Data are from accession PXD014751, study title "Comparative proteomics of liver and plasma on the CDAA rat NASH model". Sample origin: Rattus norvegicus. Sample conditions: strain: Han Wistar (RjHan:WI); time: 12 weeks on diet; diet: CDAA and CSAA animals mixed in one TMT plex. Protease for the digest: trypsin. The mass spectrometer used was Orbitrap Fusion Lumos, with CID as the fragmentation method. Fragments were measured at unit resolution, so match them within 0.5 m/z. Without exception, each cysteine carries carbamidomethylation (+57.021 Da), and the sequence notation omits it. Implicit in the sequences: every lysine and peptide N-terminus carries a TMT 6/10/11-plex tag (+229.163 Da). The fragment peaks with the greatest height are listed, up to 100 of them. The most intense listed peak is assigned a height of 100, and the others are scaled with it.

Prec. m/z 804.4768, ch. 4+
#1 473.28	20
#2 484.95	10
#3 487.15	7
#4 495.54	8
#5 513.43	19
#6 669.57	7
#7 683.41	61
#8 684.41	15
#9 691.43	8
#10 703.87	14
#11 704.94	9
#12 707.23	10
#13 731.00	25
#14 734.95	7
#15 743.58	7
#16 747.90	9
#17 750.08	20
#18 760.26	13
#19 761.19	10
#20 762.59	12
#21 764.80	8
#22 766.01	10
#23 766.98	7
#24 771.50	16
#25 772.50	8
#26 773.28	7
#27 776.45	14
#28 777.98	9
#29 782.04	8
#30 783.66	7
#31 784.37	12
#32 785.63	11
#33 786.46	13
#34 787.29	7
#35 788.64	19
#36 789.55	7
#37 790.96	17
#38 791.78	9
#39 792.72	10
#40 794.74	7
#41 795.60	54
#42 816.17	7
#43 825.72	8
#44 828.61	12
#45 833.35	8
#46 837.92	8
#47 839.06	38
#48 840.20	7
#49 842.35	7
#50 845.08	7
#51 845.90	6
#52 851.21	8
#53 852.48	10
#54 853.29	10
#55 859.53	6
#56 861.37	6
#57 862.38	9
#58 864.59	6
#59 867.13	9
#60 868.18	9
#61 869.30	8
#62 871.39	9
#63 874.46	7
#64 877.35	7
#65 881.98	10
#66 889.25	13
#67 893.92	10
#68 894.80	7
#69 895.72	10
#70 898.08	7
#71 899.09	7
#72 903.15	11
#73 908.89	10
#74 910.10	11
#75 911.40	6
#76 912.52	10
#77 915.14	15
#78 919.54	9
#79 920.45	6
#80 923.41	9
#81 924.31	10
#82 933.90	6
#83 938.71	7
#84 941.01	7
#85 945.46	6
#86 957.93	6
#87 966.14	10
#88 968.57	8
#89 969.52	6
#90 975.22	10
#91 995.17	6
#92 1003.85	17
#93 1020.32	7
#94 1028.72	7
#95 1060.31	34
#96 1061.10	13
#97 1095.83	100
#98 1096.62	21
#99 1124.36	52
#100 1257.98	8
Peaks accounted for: 473.28 [y2+], 484.95 [y7++], 513.43 [y8++], 683.41 [y4+], 684.41 [y4+ 13C], 703.87 [b14++], 784.37 [y5+], 871.39 [y6+], 968.57 [y7+], 969.52 [y7+ 13C], 975.22 [b18++], 1003.85 [b19++], 1060.31 [b20++], 1095.83 [b21++], 1124.36 [b22++]
Match: VAAGLAAAALAALLLEHYGLAGPSTPLPK
Confidence: 90%
Modified residues: only the fixed ones
Elemental formula: C144[13C]8H250N34[15N]2O39
Precursor error: -3.5 ppm
Backbone bonds with an ion: 10 of 28
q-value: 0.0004
Order not shown by the fragments: V1-L14, L15-Y18, P26-L27, P28-K29